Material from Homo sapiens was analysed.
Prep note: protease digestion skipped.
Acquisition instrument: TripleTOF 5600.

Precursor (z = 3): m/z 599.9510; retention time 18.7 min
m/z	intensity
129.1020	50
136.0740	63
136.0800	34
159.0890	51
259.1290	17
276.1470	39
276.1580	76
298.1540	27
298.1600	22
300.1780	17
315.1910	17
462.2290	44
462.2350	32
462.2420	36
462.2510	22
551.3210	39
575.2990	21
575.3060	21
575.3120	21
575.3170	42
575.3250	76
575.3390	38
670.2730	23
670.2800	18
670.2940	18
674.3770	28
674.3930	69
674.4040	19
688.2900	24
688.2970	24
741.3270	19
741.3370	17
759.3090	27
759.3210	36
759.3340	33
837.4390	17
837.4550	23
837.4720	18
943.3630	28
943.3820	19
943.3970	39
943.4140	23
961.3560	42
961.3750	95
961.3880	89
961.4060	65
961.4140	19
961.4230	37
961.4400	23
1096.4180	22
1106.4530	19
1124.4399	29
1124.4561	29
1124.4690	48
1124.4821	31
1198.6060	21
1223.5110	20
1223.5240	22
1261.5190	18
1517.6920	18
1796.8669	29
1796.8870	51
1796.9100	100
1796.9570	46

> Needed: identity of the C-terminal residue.
Glutamate [E].

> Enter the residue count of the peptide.
The peptide is 15 residues long.

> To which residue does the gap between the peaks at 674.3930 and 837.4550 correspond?
The distance between the peaks is 163.0620, which fits the residue mass of tyrosine (Y), 163.0633.

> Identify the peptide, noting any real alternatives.
ESREEGASDYVLWKE, probability 99%

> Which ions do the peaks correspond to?
136.07 (Y immonium), 159.09 (W immonium), 259.13 (y2-NH3), 276.16 (y2), 462.24 (y3), 575.30 (y10-H2O^2), 575.32 (y4), 670.28 (b6-H2O), 674.39 (y5), 688.29 (b6), 741.33 (b7-H2O), 759.32 (b7), 837.46 (y6), 943.38 (b9-H2O), 961.39 (b9), 1106.45 (b10-H2O), 1124.46 (b10), 1223.51 (b11)

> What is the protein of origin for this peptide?
Protein GPR108 (GPR108, Q9NPR9), residues 386 to 400.